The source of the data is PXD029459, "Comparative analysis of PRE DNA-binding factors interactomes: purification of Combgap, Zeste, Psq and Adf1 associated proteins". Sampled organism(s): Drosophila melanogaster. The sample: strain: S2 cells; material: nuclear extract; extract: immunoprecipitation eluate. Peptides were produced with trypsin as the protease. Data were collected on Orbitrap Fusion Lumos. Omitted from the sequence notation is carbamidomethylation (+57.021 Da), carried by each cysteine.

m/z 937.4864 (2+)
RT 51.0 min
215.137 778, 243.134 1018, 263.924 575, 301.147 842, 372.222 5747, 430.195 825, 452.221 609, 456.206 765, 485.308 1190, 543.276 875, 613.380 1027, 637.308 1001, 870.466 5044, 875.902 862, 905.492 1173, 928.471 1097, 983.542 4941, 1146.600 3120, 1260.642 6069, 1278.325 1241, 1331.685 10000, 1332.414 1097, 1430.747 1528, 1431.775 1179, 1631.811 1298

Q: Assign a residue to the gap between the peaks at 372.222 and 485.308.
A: Subtraction gives 113.086, which matches the residue mass of leucine or isoleucine (L/I) (113.084).

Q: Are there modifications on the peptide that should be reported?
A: The answer is no.

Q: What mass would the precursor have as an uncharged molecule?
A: Multiplying (m/z − 1.00728) by 2 gives a neutral mass of 1872.958 Da.

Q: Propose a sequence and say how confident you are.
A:
- IESNVANYLGEAGALPQK	0.99

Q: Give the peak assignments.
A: 215.137 (a_2) | 243.134 (b_2) | 301.147 (internal SNV) | 372.222 (y_3) | 485.308 (y_4) | 543.276 (b_5) | 870.466 (y_9) | 928.471 (precursor-H2O++) | 983.542 (y_10) | 1146.600 (y_11) | 1260.642 (y_12) | 1331.685 (y_13) | 1430.747 (y_14) | 1631.811 (y_16)

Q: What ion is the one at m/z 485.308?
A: The identity of the m/z 485.308 peak is y_4: the last 4 residues (LPQK), charge 1+.

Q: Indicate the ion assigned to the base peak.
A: m/z 1331.685 is y_13: the last 13 residues (ANYLGEAGALPQK), charge 1+.